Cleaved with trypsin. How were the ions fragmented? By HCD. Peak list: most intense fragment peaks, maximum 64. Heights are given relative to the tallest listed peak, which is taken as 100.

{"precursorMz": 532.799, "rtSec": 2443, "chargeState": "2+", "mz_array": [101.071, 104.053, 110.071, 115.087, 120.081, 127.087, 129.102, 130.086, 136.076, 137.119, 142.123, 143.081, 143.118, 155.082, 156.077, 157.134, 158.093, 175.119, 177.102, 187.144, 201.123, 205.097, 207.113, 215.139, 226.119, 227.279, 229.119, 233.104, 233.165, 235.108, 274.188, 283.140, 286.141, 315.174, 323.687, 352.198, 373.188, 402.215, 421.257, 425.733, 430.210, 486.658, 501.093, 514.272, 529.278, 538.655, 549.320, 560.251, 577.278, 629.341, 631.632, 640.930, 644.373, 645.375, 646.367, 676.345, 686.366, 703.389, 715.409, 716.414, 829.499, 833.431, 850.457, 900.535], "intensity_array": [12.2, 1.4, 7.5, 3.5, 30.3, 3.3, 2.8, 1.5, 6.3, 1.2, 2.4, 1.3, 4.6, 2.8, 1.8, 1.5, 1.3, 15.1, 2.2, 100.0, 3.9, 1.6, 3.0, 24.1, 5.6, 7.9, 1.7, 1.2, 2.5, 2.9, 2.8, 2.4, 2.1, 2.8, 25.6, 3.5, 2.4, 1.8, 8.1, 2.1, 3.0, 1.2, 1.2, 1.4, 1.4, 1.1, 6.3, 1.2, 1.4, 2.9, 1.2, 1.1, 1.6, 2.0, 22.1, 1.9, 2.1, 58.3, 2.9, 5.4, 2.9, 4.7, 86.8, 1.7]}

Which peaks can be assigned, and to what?
immonium Q (101.071), immonium F (120.081), GP-CO internal (127.087), GP internal (155.082), y1-NH3 (158.093), y1 (175.119), FG-CO internal (177.102), a2 (187.144), FG internal (205.097), b2 (215.139), PQ internal (226.119), y2 (274.188), GPQ internal (283.140), y5-NH3^2 (315.174), y5^2 (323.687), y6^2 (352.198), PQF internal (373.188), y3 (421.257), y7^2 (425.733), FGPQ internal (430.210), y4 (549.320), y5-NH3 (629.341), y5 (646.367), y6-NH3 (686.366), y6 (703.389), y7-NH3 (833.431), y7 (850.457)

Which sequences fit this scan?
TLFGPQFVR, 0.99

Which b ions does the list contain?
b2.

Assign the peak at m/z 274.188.
m/z 274.188 = y2; the last 2 residues (VR), charge 1+.